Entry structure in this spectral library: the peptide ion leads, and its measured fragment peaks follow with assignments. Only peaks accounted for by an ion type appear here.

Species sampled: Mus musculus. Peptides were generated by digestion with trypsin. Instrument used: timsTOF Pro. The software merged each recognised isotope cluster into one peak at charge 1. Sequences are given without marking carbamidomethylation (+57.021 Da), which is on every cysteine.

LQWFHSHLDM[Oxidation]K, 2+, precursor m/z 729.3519
	214.154;3% a2
	242.150;3% b2
	294.147;3% y2
	409.177;2% y3
	575.298;2% b4
	659.318;3% y5
	682.350;6% y6-CH4SO
	746.347;5% y6
	883.409;5% y7
	966.474;3% y8-CH4SO
	1030.469;3% y8
	1032.504;2% b8-NH3
	1216.553;18% y9
	1311.598;7% b10
	1327.589;3% y10-NH3
	1344.613;4% y10
	1457.697;100% p
Probability: 0.99

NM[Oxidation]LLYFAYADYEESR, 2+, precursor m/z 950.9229
	375.168;56% b3
	488.249;33% b4
	520.235;34% y4
	683.295;32% y5
	798.327;25% y6
	1032.422;23% y8
	1103.463;100% y9
Probability: 0.99

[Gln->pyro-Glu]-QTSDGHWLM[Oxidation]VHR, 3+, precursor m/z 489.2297
	394.220;16% y3-NH3
	411.246;64% y3
	483.222;14% p-H2O^3
	494.280;88% y4-CH4SO
	526.266;27% y8^2
	558.281;58% y4
	607.367;100% y5-CH4SO
	609.229;53% b6
	671.366;82% y5
	793.446;89% y6-CH4SO
	857.438;56% y6
	1102.552;29% y9-CH4SO
	1166.543;22% y9
	1189.583;29% y10-CH4SO
	1253.584;95% y10
Probability: 0.90

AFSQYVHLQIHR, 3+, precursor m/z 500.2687
	312.177;13% y2
	361.151;7% int(SQY-H2O)
	379.158;14% int(SQY)
	425.261;6% y3
	553.319;32% y4
	666.403;47% y5
	705.377;7% y11-H2O^2
	705.865;4% y11-NH3^2
	803.461;58% y6
	902.528;29% y7
	1065.594;39% y8
	1176.628;24% y9-NH3
	1193.648;17% y9
	1262.664;12% y10-H2O
	1280.682;100% y10
Probability: 0.99

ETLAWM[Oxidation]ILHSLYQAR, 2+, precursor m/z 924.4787
	344.184;2% b3
	415.217;2% b4
	537.275;1% y4
	601.293;2% b5
	650.360;2% y5
	730.329;1% b6-H2O
	737.391;7% y6
	748.329;3% b6
	861.418;2% b7
	874.448;8% y7
	915.473;4% p-H2O^2
	987.530;6% y8
	1100.619;3% y9
	1111.552;1% b9
	1183.653;1% y10-CH4SO
	1369.734;4% y11-CH4SO
	1433.732;4% y11
	1440.762;2% y12-CH4SO
	1617.853;3% y13
	1847.944;100% p
Probability: 0.99

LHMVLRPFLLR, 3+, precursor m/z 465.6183
	223.154;1% a2
	251.149;5% b2
	269.104;2% int(HM)
	288.203;2% y2
	368.172;2% int(HMV)
	382.191;2% b3
	384.255;2% y3-NH3
	392.740;2% y6-NH3^2
	500.298;3% int(MVLR)
	645.407;28% y5
	784.481;6% y6-NH3
	897.563;8% y7-NH3
	914.587;4% y7
	996.631;2% y8-NH3
	1013.659;24% y8
	1127.683;5% y9-NH3
	1144.699;100% y9
	1264.742;2% y10-NH3
	1281.758;53% y10
Probability: 0.99